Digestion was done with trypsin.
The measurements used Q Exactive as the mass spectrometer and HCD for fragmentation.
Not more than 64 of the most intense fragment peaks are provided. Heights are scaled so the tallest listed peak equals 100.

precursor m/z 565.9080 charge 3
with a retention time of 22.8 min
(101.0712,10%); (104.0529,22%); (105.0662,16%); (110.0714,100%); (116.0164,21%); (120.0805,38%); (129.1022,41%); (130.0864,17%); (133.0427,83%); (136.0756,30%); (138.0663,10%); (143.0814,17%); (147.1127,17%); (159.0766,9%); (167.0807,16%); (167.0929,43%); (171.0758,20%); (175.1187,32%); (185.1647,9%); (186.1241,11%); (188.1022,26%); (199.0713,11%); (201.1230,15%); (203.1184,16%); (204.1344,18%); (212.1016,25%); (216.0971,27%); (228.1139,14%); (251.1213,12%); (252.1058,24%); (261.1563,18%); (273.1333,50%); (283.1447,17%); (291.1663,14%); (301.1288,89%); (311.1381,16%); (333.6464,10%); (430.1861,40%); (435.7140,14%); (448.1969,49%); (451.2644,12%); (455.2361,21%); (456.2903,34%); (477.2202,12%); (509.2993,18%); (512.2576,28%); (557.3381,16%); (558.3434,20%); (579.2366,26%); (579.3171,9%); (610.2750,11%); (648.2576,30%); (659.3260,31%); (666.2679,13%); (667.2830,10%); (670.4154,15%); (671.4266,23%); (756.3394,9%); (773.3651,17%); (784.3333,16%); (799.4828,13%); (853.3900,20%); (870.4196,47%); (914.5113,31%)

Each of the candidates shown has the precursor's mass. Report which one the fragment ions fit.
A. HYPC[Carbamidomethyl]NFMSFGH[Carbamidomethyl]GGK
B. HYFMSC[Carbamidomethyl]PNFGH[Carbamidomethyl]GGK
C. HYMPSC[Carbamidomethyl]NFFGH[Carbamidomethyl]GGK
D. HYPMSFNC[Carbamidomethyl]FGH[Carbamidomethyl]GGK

It's B: HYFMSC[Carbamidomethyl]PNFGH[Carbamidomethyl]GGK.

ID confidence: probable, 90%
Interpreted peaks:
- 110.07: imm(H)
- 301.13: b(2)
- 133.04: imm(C(cam))
- 273.13: a(2)
- 448.20: b(3)
- 870.42: y(8)
- 129.10: y(1)-H2O
- 430.19: b(3)-H2O
- 120.08: imm(F)
- 659.33: y(6)
- 136.08: imm(Y)
- 648.26: b(5)-H2O
- 512.26: y(5)
- 579.24: b(4)
- 212.10: int PN
- 104.05: imm(M)
- 455.24: y(4)
- 853.39: y(8)-NH3
- 261.16: y(3)
- 204.13: y(2)
- 773.37: y(7)
- 147.11: y(1)
- 130.09: y(1)-NH3
- 283.14: int YF-CO
- 311.14: int YF
- 435.71: y(8)++
- 666.27: b(5)
- 186.12: y(2)-H2O
- 610.28: int PNFGH[Carbamidomethyl]
- 756.34: y(7)-NH3